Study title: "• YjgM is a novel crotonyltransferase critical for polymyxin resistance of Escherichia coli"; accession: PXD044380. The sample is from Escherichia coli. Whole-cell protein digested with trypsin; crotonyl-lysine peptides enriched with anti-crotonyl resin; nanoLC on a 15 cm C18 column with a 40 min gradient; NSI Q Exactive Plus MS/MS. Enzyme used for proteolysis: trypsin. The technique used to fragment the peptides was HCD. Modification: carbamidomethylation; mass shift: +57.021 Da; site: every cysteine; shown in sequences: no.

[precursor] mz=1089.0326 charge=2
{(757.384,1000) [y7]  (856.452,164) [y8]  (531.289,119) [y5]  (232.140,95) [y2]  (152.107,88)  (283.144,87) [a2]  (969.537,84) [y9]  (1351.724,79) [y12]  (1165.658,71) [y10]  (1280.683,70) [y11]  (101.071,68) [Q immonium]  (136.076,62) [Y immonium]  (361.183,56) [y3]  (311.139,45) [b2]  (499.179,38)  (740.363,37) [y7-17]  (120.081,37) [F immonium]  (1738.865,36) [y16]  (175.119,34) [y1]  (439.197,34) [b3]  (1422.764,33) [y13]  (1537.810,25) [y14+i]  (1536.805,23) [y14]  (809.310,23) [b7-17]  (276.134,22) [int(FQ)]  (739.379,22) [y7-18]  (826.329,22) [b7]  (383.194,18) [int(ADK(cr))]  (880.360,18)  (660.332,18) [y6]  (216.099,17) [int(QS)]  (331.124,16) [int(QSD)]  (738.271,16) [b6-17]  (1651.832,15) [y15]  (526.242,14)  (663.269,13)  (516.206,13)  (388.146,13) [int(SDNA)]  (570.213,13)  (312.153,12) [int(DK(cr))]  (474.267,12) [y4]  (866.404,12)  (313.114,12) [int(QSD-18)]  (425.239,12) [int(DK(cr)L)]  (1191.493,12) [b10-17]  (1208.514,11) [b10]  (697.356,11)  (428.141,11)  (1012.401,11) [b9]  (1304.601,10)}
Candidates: {"YFQSDNAADK(cr)LVPEGIEGR": 0.99}
Modified residues: crotonylation on K10
Formula: C96H145N25O33
Calculated mass: 2176.0437 Da
Precursor error: +3.2 ppm
Explained intensity: 91%
Bonds covered: 17 of 18
Protein's organism: Escherichia coli